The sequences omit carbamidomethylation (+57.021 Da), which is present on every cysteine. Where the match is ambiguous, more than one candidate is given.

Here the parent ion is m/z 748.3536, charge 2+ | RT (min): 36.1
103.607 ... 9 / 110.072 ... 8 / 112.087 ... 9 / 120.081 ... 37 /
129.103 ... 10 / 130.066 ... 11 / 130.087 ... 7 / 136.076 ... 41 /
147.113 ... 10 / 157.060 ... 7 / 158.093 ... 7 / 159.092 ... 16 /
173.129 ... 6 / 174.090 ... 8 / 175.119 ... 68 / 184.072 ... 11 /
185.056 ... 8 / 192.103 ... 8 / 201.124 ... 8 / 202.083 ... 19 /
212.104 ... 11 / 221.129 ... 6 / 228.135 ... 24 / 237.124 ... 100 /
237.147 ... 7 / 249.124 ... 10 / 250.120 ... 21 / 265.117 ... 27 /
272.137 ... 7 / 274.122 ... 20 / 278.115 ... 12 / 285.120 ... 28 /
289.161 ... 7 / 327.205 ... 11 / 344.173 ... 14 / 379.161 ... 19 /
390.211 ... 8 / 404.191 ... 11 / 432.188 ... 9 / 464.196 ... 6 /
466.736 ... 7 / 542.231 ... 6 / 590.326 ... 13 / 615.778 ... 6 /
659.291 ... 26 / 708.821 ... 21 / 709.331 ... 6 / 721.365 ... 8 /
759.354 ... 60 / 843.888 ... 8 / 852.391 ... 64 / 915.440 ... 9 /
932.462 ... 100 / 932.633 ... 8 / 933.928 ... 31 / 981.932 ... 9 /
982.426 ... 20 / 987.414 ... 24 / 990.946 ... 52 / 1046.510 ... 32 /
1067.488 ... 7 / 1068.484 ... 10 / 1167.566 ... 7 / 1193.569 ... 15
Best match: NSTFNPNMSLTNR (confidence 0.99)
Elemental formula: C61H98N20O22S | Precursor mass error: +2.8 ppm
Explained peaks:
- 112.087: imm. R-NH3
- 120.081: imm. F
- 158.093: y(1)-NH3
- 174.090: a(2)
- 175.119: y(1)
- 184.072: b(2)-H2O
- 185.056: b(2)-NH3
- 202.083: b(2)
- 272.137: y(2)-NH3
- 285.120: b(3)-H2O
- 289.161: y(2)
- 390.211: y(3)
- 432.188: b(4)-H2O
- 466.736: y(8)^2+
- 590.326: y(5)
- 721.365: y(6)
- 915.440: y(8)-NH3
- 932.462: y(8)
- 1046.510: y(9)
- 1193.569: y(10)

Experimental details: Proteolysis was carried out with trypsin. The spectra were recorded with HCD fragmentation.